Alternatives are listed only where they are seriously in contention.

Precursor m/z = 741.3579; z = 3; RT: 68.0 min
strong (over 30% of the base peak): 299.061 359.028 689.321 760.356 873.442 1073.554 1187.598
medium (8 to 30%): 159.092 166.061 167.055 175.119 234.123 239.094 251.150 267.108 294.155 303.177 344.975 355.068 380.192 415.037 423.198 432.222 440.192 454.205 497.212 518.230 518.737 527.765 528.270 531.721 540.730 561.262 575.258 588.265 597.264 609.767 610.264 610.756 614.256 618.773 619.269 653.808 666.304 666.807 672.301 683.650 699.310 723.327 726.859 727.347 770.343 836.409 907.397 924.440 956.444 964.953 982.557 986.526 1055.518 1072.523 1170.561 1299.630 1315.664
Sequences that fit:
#1 (+43.01)-IHEEFAHQNSLLAQEEQR (prob. 0.80)
Peak annotations: 175.119: y1, 267.108: HE internal, 294.155: b2, 303.177: y2, 423.198: b3, 432.222: y3, 454.205: b7²⁺, 518.230: b8²⁺, 518.737: b8²⁺ M+1, 528.270: y9-H2O²⁺, 561.262: y4, 575.258: b9²⁺, 609.767: b10-H2O²⁺, 610.264: b10-NH3²⁺, 618.773: b10²⁺, 619.269: b10²⁺ M+1, 666.304: b11-H2O²⁺, 666.807: b11-NH3²⁺, 672.301: y5-NH3, 689.321: y5, 699.310: b5, 726.859: y12²⁺, 760.356: y6, 770.343: b6, 873.442: y7, 907.397: b7, 956.444: y16-NH3²⁺, 964.953: y16²⁺, 986.526: y8, 1073.554: y9, 1170.561: y10-NH3, 1187.598: y10, 1315.664: y11

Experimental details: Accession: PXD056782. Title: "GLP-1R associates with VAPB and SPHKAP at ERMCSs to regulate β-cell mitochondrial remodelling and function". Source organism: Rattus norvegicus. Enzymatic digestion was performed using trypsin. Which instrument and fragmentation? Q Exactive and HCD.